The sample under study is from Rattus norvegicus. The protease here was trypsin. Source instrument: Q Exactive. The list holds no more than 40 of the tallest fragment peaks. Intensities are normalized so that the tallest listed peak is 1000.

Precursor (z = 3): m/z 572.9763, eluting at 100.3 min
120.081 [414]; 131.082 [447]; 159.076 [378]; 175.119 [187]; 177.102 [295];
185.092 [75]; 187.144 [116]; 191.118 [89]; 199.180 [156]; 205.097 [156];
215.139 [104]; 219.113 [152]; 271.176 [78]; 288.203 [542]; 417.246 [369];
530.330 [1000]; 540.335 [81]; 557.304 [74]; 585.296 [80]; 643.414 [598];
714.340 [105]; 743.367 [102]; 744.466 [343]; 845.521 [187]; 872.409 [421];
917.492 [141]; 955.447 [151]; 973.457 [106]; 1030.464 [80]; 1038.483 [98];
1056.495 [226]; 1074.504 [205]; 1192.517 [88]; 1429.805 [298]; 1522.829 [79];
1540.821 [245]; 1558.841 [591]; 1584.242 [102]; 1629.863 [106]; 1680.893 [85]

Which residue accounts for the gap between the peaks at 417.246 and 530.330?
Peak-to-peak difference 113.084; matches leucine or isoleucine (L/I), residue mass 113.084.

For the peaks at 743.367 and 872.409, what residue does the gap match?
The distance between the peaks is 129.042, which fits the residue mass of glutamate (E), 129.043.

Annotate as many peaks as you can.
y1 +R = 175.119 | y2 +L = 288.203 | y3 +E = 417.246 | y4 +L = 530.330 | y5 +L = 643.414 | y6 +T = 744.466 | y12 = 1429.805 | y13 +E = 1558.841 | b2 +SA = 159.076 | b5 +EIR = 557.304 | b7 +DA = 743.367 | b8 +E = 872.409 | b9 +T = 973.457 | b10 +T = 1074.504 | y2-NH3 = 271.176 | y13-H2O = 1540.821 | b9-H2O = 955.447 | b10-H2O = 1056.495 | b11-H2O^2+ = 585.296 | a2 = 131.082 | internal TL-CO = 187.144 | internal TL = 215.139

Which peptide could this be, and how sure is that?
{"SAEIRDAETTLLELR": "almost certain, 99%"}

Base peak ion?
Ion: y4. m/z: 530.330. Corresponds to the last 4 residues (LELR), charge 1+.

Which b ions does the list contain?
b2, b5, b7, b8, b9 and b10.

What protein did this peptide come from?
Keratin, type I cytoskeletal 18 (Krt18, Q5BJY9), residues 279 to 293.